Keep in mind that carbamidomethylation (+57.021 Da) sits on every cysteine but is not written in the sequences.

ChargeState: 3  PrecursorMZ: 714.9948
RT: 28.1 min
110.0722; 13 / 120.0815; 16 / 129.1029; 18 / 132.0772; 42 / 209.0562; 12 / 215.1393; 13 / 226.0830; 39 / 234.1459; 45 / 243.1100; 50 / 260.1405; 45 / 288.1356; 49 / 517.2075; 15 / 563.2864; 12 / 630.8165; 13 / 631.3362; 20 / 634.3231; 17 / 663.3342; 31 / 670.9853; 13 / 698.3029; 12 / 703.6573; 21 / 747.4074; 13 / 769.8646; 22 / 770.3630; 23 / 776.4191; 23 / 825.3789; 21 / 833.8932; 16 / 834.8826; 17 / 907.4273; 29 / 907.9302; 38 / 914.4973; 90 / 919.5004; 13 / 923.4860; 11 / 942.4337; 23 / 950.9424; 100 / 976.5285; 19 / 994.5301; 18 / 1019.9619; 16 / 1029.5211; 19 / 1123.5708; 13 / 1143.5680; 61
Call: NQSFQYDHEAFLGKEDSK [near certain, 99%]
Theoretical neutral mass: 2141.9654 Da
Share of listed intensity explained: 52%
Source protein: Reticulocalbin-1 (RCN1, Q15293)
Protein positions: 53-70
Measured neutral mass: 2141.963 Da
Stretches of unproven order: N1-Q2, Y6-D7, G13-D16, S17-K18
Peak labels: H immonium (110.07), F immonium (120.08), y1-H2O+ (129.10), b2-NH3+ (226.08), y2+ (234.15), b2+ (243.11), y11++ (630.82), y6+ (663.33), y13++ (769.86), y13++ 13C (770.36), y7+ (776.42), y14-NH3++ (825.38), y14++ (833.89), y15++ (907.43), y15++ 13C (907.93), y8+ (923.49), y16-NH3++ (942.43), y16++ (950.94), y9+ (994.53), y10+ (1123.57)

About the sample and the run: The specimen is from Homo sapiens. Tandem mass spectra were obtained by HCD.